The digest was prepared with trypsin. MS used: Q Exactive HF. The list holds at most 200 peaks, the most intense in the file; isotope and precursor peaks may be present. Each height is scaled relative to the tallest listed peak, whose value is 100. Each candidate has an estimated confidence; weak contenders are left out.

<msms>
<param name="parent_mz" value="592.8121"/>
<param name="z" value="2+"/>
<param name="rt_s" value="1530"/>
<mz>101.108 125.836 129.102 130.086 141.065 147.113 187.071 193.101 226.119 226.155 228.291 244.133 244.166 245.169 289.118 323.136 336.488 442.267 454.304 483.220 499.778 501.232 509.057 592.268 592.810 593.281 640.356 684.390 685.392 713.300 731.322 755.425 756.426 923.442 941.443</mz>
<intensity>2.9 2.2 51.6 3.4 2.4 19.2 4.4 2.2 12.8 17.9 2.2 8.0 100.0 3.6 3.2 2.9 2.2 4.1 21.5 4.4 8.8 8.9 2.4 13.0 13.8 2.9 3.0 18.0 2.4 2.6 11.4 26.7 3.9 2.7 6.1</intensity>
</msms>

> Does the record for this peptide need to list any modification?
Modifications to report: none.

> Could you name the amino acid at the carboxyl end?
K, that is, lysine.

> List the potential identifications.
ADDKATEPLPK (high)

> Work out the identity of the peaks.
imm. K = 101.108; y1-H2O = 129.102; y1-NH3 = 130.086; y1 = 147.113; b2 = 187.071; y2-H2O = 226.155; y2 = 244.166; y2 M+1 = 245.169; y8²⁺ = 442.267; y4 = 454.304; b5-H2O = 483.220; y9²⁺ = 499.778; b5 = 501.232; p²⁺ = 592.810; y6 = 684.390; y6 M+1 = 685.392; b7-H2O = 713.300; b7 = 731.322; y7 = 755.425; y7 M+1 = 756.426; b9-H2O = 923.442; b9 = 941.443

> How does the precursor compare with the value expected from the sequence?
Calc. m/z 592.8115, error +1.0 ppm.

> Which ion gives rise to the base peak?
m/z 244.166: y2, the last 2 residues (PK), charge 1+.

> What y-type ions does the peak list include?
y1, y2, y4, y6, y7, y8 and y9.